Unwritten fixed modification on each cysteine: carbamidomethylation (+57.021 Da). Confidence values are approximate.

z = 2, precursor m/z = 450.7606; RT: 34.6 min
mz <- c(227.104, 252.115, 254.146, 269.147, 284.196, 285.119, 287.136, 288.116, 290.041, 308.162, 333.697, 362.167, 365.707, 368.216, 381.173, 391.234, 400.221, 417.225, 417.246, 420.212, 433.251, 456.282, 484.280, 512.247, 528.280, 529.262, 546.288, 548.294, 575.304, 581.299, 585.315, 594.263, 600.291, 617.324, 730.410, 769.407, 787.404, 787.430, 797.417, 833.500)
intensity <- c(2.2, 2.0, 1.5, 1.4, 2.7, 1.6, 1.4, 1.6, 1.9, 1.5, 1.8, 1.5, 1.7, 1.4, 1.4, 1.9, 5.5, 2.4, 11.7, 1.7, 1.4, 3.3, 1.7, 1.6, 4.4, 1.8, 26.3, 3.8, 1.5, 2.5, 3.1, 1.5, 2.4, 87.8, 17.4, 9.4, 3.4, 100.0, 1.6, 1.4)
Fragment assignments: 417.246 y_3 +LER; 546.288 y_4 +E; 617.324 y_5 +A; 730.410 y_6 +L; 365.707 y_6^2+; 787.430 y_7 +G; 284.196 b_3 +IGL; 484.280 b_5 +AE; 287.136 y_2-NH3; 400.221 y_3-NH3; 528.280 y_4-H2O; 529.262 y_4-NH3; 456.282 a_5
Matches: {"IGLAELER": "99%"}
Formula: C39H69N11O13; Monoisotopic mass: 899.5076 Da; Precursor error: -1.1 ppm; Explained intensity: 82%; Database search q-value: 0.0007; Protein: non-specific protein-tyrosine kinase (CCNA_00163, A0A0H3C4L4); Species: Caulobacter vibrioides; Cleavage: one end was not made by the enzyme; Order not fixed by the main ion series: L6-R8

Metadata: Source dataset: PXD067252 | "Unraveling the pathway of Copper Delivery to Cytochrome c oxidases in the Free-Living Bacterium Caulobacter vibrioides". The biological source of the sample is Caulobacter vibrioides NA1000. Sample conditions: strain: NA1000; material: whole cells. The proteins had been digested by trypsin. Spectra were acquired on timsTOF Pro.